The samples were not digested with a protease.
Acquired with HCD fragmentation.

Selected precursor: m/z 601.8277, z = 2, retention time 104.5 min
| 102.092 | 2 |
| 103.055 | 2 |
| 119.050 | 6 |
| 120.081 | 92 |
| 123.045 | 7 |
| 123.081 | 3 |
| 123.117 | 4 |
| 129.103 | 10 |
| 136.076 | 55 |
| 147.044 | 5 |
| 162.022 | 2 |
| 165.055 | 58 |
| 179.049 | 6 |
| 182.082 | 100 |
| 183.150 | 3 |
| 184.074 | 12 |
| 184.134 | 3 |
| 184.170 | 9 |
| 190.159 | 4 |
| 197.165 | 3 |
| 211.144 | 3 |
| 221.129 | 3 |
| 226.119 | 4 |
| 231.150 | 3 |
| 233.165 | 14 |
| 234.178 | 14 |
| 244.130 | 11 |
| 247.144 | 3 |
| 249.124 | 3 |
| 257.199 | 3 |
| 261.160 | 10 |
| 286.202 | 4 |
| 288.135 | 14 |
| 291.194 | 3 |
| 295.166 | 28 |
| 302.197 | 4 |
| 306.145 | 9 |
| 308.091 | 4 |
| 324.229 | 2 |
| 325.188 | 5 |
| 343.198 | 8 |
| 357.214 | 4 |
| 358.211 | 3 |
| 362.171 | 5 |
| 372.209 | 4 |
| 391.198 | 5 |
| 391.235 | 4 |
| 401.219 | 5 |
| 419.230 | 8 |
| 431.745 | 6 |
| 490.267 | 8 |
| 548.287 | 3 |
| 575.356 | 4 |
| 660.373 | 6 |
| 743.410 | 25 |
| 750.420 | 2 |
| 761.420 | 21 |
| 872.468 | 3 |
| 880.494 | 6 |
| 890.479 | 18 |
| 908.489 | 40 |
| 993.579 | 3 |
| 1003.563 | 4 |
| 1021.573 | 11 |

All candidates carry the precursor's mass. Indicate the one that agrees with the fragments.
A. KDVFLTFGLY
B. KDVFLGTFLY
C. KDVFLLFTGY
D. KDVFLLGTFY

Option B: KDVFLGTFLY.

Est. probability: 99%
Fragment annotation: 120.081 [immonium F] | 136.076 [immonium Y] | 182.082 [y1] | 221.129 [int. TF-CO] | 226.119 [b2-H2O] | 233.165 [int. FL-CO] | 244.130 [b2] | 247.144 [int. VF] | 249.124 [int. TF] | 261.160 [int. FL] | 288.135 [int. GTF-H2O] | 295.166 [y2] | 306.145 [int. GTF] | 325.188 [b3-H2O] | 343.198 [b3] | 362.171 [int. DVF] | 372.209 [b7-H2O^2] | 419.230 [int. FLGT] | 490.267 [b4] | 660.373 [b6] | 743.410 [b7-H2O] | 761.420 [b7] | 880.494 [a8] | 890.479 [b8-H2O] | 908.489 [b8] | 993.579 [a9] | 1003.563 [b9-H2O] | 1021.573 [b9]